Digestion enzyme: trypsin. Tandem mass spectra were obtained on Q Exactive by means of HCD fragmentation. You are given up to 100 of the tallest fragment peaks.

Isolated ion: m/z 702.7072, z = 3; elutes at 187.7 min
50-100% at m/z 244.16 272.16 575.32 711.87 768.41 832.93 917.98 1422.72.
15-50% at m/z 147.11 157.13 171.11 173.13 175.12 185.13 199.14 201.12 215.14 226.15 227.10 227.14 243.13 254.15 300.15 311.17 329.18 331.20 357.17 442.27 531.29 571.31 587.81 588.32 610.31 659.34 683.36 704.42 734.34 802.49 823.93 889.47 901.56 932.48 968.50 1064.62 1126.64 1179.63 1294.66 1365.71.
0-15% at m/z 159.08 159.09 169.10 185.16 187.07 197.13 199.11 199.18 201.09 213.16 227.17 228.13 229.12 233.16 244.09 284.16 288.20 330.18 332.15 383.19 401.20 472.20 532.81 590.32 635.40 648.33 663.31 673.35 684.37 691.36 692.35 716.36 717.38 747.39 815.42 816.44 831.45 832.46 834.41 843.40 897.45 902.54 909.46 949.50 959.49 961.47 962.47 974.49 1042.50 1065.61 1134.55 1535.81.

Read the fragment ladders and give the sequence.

The precursor at m/z 702.7072 with charge 3+ has a neutral mass of 2105.100 Da.

Beginning at water plus a proton (19.018), read the y ions from the C-terminus:
y1 147.11: +128.09 = K
y2 244.16: +97.05 = P
y3 331.20: +87.04 = S
y5 575.32: +244.12 = maybe F + P, or L/I + M; order not shown
y7 802.49: +227.17 = maybe K + V; order not shown
y8 901.56: +99.07 = V
y9 1064.62: +163.06 = Y
y10 1179.63: +115.01 = D
y11 1294.66: +115.03 = D
y12 1365.71: +71.05 = A
y13 1422.72: +57.01 = G
y14 1535.81: +113.09 = L/I
The whole peptide (MH+) lies 570.30 above the last y ion, matching a gap that this step does not resolve

From a start of one proton (1.007), the b ions read from the N-terminal end:
b1 171.11: +170.10 = L/I with the terminal +57.02
b2 272.16: +101.05 = T
b3 329.18: +57.02 = G
b4 442.27: +113.09 = L/I
b5 571.31: +129.04 = E
b 1042.50: +471.19 = a gap that this step does not resolve

Combined: (cam)-LTGLELGADDYV[227.17 Da][244.12 Da]SPK. These steps give only the mass of each gap. L is written for L/I.

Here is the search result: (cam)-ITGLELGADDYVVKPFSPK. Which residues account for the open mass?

Gap 227.17 -> VK (227.163)
Gap 244.12 -> PF (244.121)
Total: 2105.104 Da calculated, 2105.100 Da from the precursor.

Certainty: probable
What each peak is:
575.32 y(5)
244.16 y(2)
917.98 y(17)^2+
768.41 y(14)^2+
711.87 y(13)^2+
1422.72 y(13)
272.16 b(2)
832.93 y(15)^2+
968.50 y(18)^2+
802.49 y(7)
227.14 y(2)-17
311.17 b(3)-18
199.14 int. VV
215.14 int. LE-28
300.15 int. GLE
171.11 b(1)
329.18 b(3)
571.31 b(5)
901.56 y(8)
1294.66 y(11)
823.93 y(15)-18^2+
226.15 y(2)-18
254.15 b(2)-18
442.27 b(4)
243.13 int. LE
1064.62 y(9)
357.17 int. LGAD
889.47 y(16)^2+
1179.63 y(10)
683.36 y(12)^2+
147.11 y(1)
1365.71 y(12)
331.20 y(3)
1535.81 y(14)
159.08 int. TG
401.20 int. TGLE
187.07 int. AD
244.09 int. GAD
532.81 y(9)^2+
590.32 y(10)^2+
1042.50 b(10)
959.49 y(18)-18^2+
909.46 b(9)-18